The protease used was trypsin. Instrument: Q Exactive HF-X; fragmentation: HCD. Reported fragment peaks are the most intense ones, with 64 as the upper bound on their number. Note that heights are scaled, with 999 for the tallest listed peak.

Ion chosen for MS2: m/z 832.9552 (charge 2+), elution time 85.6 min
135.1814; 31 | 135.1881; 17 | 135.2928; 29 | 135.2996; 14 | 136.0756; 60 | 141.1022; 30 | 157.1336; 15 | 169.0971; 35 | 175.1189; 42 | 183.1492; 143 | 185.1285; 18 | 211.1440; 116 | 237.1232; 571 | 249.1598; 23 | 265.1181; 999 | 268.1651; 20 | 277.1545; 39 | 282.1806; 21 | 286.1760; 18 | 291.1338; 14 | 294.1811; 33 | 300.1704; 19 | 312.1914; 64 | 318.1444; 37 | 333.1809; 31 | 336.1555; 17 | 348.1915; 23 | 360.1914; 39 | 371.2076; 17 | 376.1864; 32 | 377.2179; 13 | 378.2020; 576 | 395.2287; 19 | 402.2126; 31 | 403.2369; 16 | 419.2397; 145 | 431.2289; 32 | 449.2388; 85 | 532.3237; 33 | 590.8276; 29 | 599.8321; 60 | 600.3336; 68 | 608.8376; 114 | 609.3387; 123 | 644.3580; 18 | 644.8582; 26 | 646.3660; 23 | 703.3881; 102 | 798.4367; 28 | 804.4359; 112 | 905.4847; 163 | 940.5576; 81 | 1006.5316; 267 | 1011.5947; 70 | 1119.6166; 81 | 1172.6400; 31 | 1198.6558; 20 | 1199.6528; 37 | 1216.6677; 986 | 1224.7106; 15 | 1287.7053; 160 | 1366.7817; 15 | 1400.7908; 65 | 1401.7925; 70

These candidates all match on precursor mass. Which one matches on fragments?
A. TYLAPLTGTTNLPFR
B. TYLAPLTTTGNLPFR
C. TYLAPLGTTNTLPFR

Pick B, TYLAPLTTTGNLPFR. Matches (b and y ions) = 15 for A, 17 for B and 13 for C.

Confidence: very high
Fragment ions: 136.0756 (Y immonium); 141.1022 (int. AP-CO); 157.1336 (int. LA-CO); 169.0971 (int. AP); 175.1189 (y(1)); 183.1492 (int. PL-CO); 185.1285 (int. LA); 211.1440 (int. PL); 237.1232 (a(2)); 249.1598 (int. YL-CO); 265.1181 (b(2)); 277.1545 (int. YL); 282.1806 (int. LAP); 294.1811 (int. PLT-H2O); 312.1914 (int. PLT); 348.1915 (int. YLA); 360.1914 (b(3)-H2O); 378.2020 (b(3)); 402.2126 (y(3)-NH3); 419.2397 (y(3)); 431.2289 (b(4)-H2O); 449.2388 (b(4)); 532.3237 (y(4)); 599.8321 (y(11)-H2O²⁺); 600.3336 (y(11)-H2O²⁺ isotope); 608.8376 (y(11)²⁺); 609.3387 (y(11)²⁺ isotope); 644.3580 (y(12)²⁺); 644.8582 (y(12)²⁺ isotope); 646.3660 (y(5)); 703.3881 (y(6)); 804.4359 (y(7)); 905.4847 (y(8)); 1006.5316 (y(9)); 1119.6166 (y(10)); 1198.6558 (y(11)-H2O); 1216.6677 (y(11)); 1287.7053 (y(12)); 1400.7908 (y(13)); 1401.7925 (y(13) isotope)